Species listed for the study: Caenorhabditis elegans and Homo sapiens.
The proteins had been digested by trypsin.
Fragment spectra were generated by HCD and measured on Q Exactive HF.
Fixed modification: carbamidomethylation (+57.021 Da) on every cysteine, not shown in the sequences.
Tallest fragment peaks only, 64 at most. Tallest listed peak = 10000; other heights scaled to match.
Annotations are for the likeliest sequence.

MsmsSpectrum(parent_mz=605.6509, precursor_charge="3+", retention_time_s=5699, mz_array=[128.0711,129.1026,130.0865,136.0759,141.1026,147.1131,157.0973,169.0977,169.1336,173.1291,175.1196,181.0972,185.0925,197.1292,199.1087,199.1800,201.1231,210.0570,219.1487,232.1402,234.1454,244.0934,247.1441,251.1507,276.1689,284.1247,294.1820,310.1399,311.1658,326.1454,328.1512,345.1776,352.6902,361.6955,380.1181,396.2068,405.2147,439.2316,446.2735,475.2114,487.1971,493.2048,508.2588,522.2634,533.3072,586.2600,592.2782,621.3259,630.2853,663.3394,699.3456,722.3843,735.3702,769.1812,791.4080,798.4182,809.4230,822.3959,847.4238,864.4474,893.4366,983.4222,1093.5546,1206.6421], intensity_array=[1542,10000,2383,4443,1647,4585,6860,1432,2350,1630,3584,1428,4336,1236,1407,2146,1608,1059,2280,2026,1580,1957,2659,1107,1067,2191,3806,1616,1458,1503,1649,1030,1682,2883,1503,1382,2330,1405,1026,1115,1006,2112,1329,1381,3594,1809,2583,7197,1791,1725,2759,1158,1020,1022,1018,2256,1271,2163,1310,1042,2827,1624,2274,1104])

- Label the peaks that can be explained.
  {"147.1131": "y1", "294.1820": "y2", "621.3259": "y5", "311.1658": "y5(2+)", "735.3702": "y6", "822.3959": "y7", "893.4366": "y8", "1093.5546": "y10", "1206.6421": "y11", "864.4474": "y16(2+)", "185.0925": "b2", "722.3843": "b7", "361.6955": "b7(2+)", "809.4230": "b8", "405.2147": "b8(2+)", "129.1026": "y1-H2O", "130.0865": "y1-NH3", "276.1689": "y2-H2O", "663.3394": "y12-H2O(2+)", "352.6902": "b7-H2O(2+)", "791.4080": "b8-H2O", "396.2068": "b8-H2O(2+)", "157.0973": "a2", "310.1399": "int. PTE-H2O", "326.1454": "int. STH", "328.1512": "int. PTE", "439.2316": "int. STHL"}

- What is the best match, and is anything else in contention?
  SPVSTHLSLASNPTEFK 99%

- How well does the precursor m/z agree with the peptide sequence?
  A theoretical m/z of 605.6476 puts the error at +5.4 ppm.

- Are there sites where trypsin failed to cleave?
  No, none.

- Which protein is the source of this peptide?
  Uncharacterized protein ZK512.8 (ZK512.8, P34646, Caenorhabditis elegans), residues 43 to 59.

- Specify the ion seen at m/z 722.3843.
  The m/z 722.3843 peak is b7, meaning the first 7 residues (SPVSTHL), charge 1+.